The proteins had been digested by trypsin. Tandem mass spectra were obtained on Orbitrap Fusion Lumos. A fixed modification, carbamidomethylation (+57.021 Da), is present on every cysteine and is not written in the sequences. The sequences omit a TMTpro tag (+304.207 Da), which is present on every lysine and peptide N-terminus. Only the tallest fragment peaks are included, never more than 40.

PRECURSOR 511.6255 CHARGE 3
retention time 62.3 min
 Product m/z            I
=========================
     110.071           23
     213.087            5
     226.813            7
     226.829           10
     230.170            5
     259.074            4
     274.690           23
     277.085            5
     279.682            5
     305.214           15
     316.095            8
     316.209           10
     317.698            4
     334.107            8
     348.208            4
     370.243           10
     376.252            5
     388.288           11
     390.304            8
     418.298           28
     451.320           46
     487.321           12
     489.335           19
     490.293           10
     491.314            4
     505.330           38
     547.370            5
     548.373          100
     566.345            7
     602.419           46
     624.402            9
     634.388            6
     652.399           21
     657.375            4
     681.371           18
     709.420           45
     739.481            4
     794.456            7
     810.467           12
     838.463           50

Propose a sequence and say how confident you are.
ISFGEM[+15.9949]PK - very strong, 99%

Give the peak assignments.
259.074 = internal EM[+15.9949]-H2O, 274.690 = y2++, 277.085 = internal EM[+15.9949], 305.214 = cleaved tag, 316.095 = internal GEM[+15.9949]-H2O, 316.209 = y3-CH4SO++, 334.107 = internal GEM[+15.9949], 348.208 = y3++, 390.304 = a1, 418.298 = b1, 451.320 = y1, 487.321 = b2-H2O, 490.293 = p-CH4SO+++, 505.330 = b2, 548.373 = y2, 624.402 = a3, 634.388 = b3-H2O, 652.399 = b3, 709.420 = b4, 810.467 = a5, 838.463 = b5

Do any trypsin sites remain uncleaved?
Missed cleavages: none.

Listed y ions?
y1, y2 and y3.

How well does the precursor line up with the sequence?
Using the theoretical m/z of 511.6261, one obtains an error of -1.2 ppm.